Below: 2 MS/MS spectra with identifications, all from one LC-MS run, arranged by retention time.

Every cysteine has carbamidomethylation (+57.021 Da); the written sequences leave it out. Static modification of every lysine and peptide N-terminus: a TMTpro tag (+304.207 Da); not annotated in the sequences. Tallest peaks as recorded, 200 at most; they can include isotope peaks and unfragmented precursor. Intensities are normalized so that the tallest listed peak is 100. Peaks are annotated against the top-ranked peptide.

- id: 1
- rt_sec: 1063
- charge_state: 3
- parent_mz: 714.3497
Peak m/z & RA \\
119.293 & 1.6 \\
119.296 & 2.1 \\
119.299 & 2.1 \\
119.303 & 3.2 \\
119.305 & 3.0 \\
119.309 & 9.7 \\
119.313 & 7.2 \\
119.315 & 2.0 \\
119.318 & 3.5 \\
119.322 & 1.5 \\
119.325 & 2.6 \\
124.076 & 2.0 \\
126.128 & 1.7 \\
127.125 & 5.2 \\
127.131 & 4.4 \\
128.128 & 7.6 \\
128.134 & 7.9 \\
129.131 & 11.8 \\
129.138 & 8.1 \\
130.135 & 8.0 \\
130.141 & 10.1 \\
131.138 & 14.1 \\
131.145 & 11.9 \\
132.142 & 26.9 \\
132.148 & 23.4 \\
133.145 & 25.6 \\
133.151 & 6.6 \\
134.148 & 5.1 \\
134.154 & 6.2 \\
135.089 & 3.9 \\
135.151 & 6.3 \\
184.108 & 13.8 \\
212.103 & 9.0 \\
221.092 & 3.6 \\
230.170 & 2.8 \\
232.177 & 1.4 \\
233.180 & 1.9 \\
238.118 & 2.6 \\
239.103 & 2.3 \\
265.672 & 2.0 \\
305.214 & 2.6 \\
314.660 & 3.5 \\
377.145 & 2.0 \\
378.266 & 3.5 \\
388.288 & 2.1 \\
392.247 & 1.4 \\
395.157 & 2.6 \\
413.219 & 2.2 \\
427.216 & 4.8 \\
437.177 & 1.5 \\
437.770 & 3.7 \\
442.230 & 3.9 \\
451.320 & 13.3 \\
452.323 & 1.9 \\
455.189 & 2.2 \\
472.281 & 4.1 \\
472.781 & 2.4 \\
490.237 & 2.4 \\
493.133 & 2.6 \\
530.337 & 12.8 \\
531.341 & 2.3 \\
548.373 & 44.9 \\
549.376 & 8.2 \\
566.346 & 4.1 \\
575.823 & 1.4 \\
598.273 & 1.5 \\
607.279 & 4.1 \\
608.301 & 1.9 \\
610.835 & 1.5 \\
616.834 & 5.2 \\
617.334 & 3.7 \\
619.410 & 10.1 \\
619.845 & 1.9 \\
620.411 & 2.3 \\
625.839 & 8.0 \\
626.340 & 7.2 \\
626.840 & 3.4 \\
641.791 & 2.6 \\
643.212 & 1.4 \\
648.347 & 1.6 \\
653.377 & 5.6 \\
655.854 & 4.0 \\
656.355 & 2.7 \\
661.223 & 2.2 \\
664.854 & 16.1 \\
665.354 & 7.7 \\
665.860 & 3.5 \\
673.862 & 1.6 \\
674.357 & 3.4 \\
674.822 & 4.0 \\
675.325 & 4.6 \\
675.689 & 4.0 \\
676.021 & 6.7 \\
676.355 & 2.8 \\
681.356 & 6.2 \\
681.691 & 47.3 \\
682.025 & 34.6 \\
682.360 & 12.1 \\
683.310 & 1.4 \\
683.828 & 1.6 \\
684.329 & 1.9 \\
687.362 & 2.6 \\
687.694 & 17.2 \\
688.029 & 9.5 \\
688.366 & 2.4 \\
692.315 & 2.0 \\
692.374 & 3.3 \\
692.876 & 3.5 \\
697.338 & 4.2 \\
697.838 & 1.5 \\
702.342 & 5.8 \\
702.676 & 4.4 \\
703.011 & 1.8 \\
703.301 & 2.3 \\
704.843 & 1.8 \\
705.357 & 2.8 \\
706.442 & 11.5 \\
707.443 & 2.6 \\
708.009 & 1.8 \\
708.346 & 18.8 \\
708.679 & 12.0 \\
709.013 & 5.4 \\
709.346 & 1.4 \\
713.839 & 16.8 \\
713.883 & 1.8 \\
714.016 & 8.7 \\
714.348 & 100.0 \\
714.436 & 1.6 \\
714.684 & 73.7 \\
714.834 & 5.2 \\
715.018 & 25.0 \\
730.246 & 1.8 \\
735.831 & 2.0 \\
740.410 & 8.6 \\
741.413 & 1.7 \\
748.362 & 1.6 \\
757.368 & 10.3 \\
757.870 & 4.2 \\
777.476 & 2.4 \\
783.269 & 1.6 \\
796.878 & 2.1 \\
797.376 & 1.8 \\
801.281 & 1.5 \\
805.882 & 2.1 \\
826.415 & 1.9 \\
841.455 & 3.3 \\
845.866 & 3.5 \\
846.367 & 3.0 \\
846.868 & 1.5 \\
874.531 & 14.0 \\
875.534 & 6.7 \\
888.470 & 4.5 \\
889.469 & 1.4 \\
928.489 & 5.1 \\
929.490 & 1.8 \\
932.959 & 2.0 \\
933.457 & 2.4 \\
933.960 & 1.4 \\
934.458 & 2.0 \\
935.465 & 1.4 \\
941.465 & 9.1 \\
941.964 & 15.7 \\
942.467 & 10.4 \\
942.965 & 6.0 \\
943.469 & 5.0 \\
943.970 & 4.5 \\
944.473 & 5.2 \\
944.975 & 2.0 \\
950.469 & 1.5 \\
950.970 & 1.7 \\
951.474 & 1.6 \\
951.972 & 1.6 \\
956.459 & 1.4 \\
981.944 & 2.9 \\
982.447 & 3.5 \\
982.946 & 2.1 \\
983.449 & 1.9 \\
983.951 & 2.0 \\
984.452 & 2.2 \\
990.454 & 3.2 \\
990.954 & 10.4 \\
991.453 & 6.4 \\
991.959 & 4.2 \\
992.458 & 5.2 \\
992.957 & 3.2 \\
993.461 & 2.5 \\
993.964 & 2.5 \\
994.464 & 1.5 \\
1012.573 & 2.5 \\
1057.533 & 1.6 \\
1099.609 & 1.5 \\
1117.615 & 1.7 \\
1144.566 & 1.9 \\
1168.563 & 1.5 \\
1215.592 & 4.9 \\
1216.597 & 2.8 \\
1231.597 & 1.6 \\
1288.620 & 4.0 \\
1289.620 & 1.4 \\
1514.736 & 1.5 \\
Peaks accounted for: y1 451.320; y2 566.346; y3 653.377; y4 740.410; y5 841.455; y6 928.489; y7 1057.533; y8 1144.566; y9 1231.597; y10 1288.620; y12++ 757.368; b2++ 314.660; b4++ 427.216; b8++ 607.279; b13++ 845.866; y12-H2O++ 748.362; b2-H3PO4 530.337; b2-H3PO4++ 265.672; b6-H2O++ 490.237; b8-H2O++ 598.273; b9-H2O++ 641.791; b10-H2O++ 692.315; b11-H2O++ 735.831; b13-H3PO4++ 796.878; parent-H3PO4+++ 681.691; parent-H2O+++ 708.346; parent+++ 714.348; cleaved tag 305.214; reporter ion 126.128; reporter ion 127.125; reporter ion 127.131; reporter ion 128.128; reporter ion 128.134; reporter ion 129.131; reporter ion 129.138; reporter ion 130.135; reporter ion 130.141; reporter ion 131.138; reporter ion 131.145; reporter ion 132.142; reporter ion 132.148; reporter ion 133.145; reporter ion 133.151; reporter ion 134.148; reporter ion 134.154; reporter ion 135.151; y1 M+1 452.323; b2-H3PO4 M+1 531.341; parent-H3PO4+++ M+1 682.025; parent-H3PO4+++ M+2 682.360; parent-H2O+++ M+1 708.679; parent-H2O+++ M+2 709.013; parent-H2O+++ M+3 709.346; parent+++ M+1 714.684; parent+++ M+2 715.018; y4 M+1 741.413; y12++ M+1 757.870; b13-H3PO4++ M+1 797.376; b13++ M+1 846.367; b13++ M+2 846.868; y6 M+1 929.490; y10 M+1 1289.620
Interpretation: RS[Phospho]PQGSSESTSSDK (prob. 0.99)
Calculated monoisotopic mass: 2140.0295 Da; Neutral mass: 2140.027 Da

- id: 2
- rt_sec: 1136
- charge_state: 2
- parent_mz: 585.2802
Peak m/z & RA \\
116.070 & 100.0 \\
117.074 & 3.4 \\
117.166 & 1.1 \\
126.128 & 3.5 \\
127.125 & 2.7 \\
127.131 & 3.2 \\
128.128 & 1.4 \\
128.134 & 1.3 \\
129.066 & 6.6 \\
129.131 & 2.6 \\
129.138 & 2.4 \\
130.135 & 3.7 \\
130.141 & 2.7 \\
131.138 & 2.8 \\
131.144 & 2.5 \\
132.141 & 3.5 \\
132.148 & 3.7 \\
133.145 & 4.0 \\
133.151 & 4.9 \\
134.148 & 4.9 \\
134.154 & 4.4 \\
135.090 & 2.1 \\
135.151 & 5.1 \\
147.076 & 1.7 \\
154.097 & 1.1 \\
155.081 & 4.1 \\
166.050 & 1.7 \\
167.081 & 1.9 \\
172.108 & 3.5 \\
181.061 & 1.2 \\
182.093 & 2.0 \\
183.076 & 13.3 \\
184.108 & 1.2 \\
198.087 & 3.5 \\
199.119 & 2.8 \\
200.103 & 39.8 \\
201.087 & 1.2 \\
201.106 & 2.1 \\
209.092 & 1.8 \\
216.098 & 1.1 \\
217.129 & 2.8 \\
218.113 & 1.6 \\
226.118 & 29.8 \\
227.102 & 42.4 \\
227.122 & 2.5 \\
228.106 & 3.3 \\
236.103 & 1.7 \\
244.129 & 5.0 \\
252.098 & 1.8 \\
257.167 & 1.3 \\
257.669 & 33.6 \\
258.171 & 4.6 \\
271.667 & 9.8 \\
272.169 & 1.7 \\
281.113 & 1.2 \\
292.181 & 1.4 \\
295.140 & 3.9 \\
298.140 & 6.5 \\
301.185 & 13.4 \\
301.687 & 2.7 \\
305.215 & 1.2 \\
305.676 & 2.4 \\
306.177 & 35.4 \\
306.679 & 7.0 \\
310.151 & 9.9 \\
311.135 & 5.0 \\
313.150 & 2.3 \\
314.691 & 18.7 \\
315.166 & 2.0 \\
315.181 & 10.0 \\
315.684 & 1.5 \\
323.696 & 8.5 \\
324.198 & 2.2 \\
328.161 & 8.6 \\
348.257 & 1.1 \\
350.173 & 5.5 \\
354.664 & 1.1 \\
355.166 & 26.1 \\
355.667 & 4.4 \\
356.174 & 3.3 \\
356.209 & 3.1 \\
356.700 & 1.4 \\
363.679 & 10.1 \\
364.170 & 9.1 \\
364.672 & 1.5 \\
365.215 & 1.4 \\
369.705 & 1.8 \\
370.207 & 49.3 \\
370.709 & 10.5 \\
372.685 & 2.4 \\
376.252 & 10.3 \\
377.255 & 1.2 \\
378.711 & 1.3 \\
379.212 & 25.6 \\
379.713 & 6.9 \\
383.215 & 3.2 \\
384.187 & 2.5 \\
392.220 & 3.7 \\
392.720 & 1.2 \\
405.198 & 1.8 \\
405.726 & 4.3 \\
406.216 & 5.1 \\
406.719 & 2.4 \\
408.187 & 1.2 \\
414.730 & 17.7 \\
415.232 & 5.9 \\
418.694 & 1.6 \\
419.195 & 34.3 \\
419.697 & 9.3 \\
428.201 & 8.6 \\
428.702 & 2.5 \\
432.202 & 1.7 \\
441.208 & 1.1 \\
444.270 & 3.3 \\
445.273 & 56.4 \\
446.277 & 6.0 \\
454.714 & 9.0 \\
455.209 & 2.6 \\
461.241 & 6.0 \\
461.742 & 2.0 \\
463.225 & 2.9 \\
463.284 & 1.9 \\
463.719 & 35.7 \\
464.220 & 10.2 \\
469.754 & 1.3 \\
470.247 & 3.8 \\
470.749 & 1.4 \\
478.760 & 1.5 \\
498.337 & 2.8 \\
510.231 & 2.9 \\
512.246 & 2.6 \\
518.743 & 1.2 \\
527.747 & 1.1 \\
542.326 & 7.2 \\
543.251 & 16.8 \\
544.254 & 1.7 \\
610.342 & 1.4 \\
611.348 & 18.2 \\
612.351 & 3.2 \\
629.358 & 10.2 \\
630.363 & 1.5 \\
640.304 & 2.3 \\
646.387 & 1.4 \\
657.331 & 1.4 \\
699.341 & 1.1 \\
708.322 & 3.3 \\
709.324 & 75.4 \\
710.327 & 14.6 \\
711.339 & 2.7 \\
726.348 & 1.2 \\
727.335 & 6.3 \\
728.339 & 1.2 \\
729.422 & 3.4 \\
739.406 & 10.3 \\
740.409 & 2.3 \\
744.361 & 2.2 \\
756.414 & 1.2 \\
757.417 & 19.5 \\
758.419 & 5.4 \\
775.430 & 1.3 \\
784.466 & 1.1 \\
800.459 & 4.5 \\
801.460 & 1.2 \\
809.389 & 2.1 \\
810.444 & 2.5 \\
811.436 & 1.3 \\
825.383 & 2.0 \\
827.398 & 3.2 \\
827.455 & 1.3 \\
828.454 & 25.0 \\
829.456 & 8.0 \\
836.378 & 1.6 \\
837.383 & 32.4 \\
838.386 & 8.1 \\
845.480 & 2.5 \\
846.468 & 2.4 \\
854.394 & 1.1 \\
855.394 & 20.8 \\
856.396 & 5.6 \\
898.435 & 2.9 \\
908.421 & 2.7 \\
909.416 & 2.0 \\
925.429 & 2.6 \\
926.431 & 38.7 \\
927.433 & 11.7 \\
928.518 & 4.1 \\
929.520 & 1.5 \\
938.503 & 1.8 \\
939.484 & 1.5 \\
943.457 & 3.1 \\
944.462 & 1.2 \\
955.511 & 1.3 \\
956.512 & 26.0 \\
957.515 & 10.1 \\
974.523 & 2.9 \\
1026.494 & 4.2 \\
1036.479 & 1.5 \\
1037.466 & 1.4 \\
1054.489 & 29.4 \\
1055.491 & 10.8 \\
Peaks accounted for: y1 116.070; y2 244.129; y3 315.166; b1 376.252; b2 543.251; b3 640.304; b4 727.335; b5 855.394; b6 926.431; b7 1054.489; y2-H2O 226.118; y2-NH3 227.102; y3-NH3 298.140; y5-H2O 512.246; b2-H3PO4 445.273; b3-H3PO4 542.326; b4-H3PO4 629.358; b4-H2O 709.324; b5-H3PO4 757.417; b5-H2O 837.383; b6-H3PO4 828.454; b6-H2O 908.421; b7-H3PO4 956.512; b7-H2O 1036.479; b7-NH3 1037.466; a1 348.257; a4 699.341; a5 827.398; a6 898.435; a7 1026.494; int(QA-CO) 172.108; int(SQ-H2O) 198.087; int(QA) 200.103; int(SQ) 216.098; int(PSQ-H2O) 295.140; int(PSQ) 313.150; int(QAQ) 328.161; int(PSQA) 384.187; cleaved tag 305.215; reporter ion 126.128; reporter ion 127.125; reporter ion 127.131; reporter ion 128.128; reporter ion 128.134; reporter ion 129.131; reporter ion 129.138; reporter ion 130.135; reporter ion 130.141; reporter ion 131.138; reporter ion 131.144; reporter ion 132.141; reporter ion 132.148; reporter ion 133.145; reporter ion 133.151; reporter ion 134.148; reporter ion 134.154; reporter ion 135.151; y1 M+1 117.074; int(QA) M+1 201.106; y2-H2O M+1 227.122; y2-NH3 M+1 228.106; b1 M+1 377.255; b2-H3PO4 M+1 446.277; b2 M+1 544.254; b4-H3PO4 M+1 630.363; b4-H2O M+1 710.327; b4 M+1 728.339; b5-H3PO4 M+1 758.419; b6-H3PO4 M+1 829.456; b5-H2O M+1 838.386; b5 M+1 856.396; b6 M+1 927.433; b7-H3PO4 M+1 957.515; b7 M+1 1055.491
Interpretation: AS[Phospho]PSQAQP (prob. 0.99)
Calculated monoisotopic mass: 1168.5450 Da; Neutral mass: 1168.546 Da

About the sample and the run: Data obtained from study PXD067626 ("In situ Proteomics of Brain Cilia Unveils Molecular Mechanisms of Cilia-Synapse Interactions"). The sample is from Mus musculus. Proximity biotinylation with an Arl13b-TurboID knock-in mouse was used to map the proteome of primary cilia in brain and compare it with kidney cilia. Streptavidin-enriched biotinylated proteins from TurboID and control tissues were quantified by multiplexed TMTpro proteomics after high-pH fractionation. Proteins were digested with trypsin. Fragment ions were generated by HCD.